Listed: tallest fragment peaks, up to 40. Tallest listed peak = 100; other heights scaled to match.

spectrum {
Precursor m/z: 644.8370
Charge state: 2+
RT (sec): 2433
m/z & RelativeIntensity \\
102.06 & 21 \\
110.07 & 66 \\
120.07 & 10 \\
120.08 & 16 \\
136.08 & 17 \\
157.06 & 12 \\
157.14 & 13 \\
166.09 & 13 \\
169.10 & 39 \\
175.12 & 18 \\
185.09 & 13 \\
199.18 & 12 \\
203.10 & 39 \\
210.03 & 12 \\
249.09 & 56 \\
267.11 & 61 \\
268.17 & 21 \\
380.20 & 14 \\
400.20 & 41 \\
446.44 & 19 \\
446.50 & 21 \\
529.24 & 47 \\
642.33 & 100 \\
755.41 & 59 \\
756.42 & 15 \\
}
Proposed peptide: YVHELIPAVM[Oxidation]T - secure
Mods: oxidation on M10; Formula: C59H93N13O17S; Calculated monoisotopic mass: 1287.6533 Da; Source protein: Transcription initiation factor TFIID subunit 6 (TAF6, P49848); Position in protein: 300-310; Taxon: Homo sapiens; Measured neutral mass: 1287.659 Da; Termini: one end was not made by the enzyme; Residues whose order the peaks leave open: Y1-H3, P7-V9
Labelled peaks: [(102.06, "y1-H2O+"), (110.07, "Imm-H"), (120.07, "y1+"), (136.08, "Imm-Y"), (169.10, "internal-PA"), (203.10, "y2-CH4SO+"), (249.09, "y2-H2O+"), (267.11, "y2+"), (268.17, "internal-PAV"), (380.20, "internal-HEL"), (400.20, "b3+"), (529.24, "b4+"), (642.33, "b5+"), (755.41, "b6+")]

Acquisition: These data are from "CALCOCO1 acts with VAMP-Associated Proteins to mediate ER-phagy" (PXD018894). The biological source of the sample is Homo sapiens. Experimental condition: strain: Flp-In T-REx HEK293; material: cell lysate; genotype: stable expression of EGFP-CALCOCO1; treatment: bait: EGFP-CALCOCO1; extract: GFP immunoprecipitate. Cleaved with trypsin. Acquisition: HCD on Q Exactive.